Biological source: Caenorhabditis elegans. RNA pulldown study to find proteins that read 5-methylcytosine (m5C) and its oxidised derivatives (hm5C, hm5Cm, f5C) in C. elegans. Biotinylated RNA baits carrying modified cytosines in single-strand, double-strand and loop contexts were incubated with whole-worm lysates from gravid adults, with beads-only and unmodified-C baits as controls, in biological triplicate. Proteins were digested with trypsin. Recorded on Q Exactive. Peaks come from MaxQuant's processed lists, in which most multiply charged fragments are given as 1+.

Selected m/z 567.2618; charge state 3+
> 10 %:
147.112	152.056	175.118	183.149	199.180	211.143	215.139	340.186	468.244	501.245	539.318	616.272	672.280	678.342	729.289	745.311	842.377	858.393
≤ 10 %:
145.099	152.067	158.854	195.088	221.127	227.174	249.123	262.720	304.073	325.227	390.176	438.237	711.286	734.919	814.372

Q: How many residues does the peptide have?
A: 14 residues.

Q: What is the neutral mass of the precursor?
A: That works out to 1698.764 Da: (m/z − 1.00728) × 3.

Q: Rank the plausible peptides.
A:
- HGFTNDGIIEDYYR	confident, 99%

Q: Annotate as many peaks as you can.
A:
175.118 y1
501.245 y3
616.272 y4
745.311 y5
858.393 y6
195.088 b2
672.280 b6
729.289 b7
842.377 b8
711.286 b7-H2O
199.180 internal II-CO
221.127 internal FT-CO
227.174 internal II
249.123 internal FT

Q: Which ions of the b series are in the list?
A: b2, b6, b7 and b8.

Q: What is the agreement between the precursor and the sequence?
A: Calculated m/z 567.2619 implies an error of -0.1 ppm.

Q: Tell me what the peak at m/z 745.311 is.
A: m/z 745.311 is identified as y5, representing the last 5 residues (EDYYR), charge 1+.

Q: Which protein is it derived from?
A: N-terminal methionine N(alpha)-acetyltransferase NatE (CELE_F40F4.7, Q20220), residues 217 to 230.